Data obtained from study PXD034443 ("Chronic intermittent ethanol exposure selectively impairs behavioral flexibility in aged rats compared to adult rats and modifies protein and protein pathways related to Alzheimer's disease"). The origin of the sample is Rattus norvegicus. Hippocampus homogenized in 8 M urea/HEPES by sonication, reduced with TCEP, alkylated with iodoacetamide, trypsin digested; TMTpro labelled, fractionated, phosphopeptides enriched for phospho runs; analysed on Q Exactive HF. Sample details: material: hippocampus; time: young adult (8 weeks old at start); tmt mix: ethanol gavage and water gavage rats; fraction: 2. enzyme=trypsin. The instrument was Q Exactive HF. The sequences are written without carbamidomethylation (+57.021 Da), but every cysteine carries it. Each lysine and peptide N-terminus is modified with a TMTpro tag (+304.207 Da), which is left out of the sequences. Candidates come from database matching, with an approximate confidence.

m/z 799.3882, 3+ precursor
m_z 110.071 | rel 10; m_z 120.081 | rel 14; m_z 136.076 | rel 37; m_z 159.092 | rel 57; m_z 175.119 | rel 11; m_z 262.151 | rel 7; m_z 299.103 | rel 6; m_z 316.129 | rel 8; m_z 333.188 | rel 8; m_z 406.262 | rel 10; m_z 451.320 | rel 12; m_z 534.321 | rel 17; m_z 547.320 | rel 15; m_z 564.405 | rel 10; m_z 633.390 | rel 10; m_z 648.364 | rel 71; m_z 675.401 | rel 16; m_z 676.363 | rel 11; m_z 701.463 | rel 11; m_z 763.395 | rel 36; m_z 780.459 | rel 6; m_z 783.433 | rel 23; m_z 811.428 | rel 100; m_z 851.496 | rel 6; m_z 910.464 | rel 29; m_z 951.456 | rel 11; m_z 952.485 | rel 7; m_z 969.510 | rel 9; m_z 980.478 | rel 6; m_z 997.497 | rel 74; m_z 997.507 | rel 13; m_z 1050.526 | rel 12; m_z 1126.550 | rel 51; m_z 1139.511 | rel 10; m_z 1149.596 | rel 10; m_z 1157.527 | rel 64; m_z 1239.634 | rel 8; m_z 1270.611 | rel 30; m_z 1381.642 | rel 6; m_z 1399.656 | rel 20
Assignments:
  120.081 F immonium
  136.076 Y immonium
  159.092 W immonium
  175.119 y1+
  262.151 y2+
  316.129 internal WE
  333.188 y3+
  406.262 b1+
  534.321 b2+
  547.320 y5+
  648.364 b3+
  676.363 y6+
  763.395 y7+
  783.433 a4+
  811.428 b4+
  910.464 y8+
  969.510 a5+
  980.478 b5-NH3+
  997.497 y9+
  997.507 b5+
  1126.550 b6+
  1139.511 y10-H2O+
  1157.527 y10+
  1239.634 b7+
  1270.611 y11+
  1381.642 b8-H2O+
  1399.656 b8+
Call: TQNYWEICSFSETLASR, probability 99%
Modified residues: only the fixed ones | Molecular formula: C99[13C]7H159N25[15N]2O34S | Share of listed intensity explained: 85% | Protein's organism: Rattus norvegicus